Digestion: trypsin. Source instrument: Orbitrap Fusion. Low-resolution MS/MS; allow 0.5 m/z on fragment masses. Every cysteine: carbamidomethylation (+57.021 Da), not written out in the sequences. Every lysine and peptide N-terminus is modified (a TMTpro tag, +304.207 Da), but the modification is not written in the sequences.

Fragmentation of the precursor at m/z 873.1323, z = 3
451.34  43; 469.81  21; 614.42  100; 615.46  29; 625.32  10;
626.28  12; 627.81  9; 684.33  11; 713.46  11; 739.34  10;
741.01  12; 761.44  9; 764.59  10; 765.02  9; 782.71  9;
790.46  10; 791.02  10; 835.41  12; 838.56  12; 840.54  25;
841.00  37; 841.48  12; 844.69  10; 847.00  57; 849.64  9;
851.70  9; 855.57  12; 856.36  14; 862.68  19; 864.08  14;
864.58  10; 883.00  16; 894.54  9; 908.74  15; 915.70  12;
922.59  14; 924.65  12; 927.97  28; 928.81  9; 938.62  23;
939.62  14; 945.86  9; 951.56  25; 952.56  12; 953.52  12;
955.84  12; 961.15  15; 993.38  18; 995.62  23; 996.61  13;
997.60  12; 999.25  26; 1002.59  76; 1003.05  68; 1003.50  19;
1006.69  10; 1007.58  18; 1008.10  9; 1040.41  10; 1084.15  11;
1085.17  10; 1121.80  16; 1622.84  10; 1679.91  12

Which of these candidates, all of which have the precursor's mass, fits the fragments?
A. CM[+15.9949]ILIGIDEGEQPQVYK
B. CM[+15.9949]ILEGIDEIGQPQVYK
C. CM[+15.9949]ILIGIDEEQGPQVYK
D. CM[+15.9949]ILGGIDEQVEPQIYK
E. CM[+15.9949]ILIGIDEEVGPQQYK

Answer: C, CM[+15.9949]ILIGIDEEQGPQVYK.

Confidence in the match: 0.99
Fragment assignments:
ion	m/z
y2	614.42
b15^2	1002.59
y1	451.34
y2+i	615.46
b5	951.56
b12^2	840.54
y6	995.62
y5	938.62
y5^2	469.81
b7	1121.80
y5+i	939.62
y6+i	996.61
b12	1679.91
b4	838.56
b5+i	952.56
y3	713.46
b16^2	1084.15
b11	1622.84